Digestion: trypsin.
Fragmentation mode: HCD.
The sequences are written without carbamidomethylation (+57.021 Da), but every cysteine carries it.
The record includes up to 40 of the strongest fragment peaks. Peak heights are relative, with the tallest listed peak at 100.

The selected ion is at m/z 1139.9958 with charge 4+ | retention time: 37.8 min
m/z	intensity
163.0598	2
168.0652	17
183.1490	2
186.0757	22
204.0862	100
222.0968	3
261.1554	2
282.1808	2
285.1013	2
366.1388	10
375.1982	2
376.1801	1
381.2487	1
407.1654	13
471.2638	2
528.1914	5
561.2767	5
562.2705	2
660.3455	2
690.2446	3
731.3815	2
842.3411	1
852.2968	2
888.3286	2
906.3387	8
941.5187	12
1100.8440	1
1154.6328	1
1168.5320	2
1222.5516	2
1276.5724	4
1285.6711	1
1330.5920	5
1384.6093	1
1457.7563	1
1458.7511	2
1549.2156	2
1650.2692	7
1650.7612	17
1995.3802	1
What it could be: not identified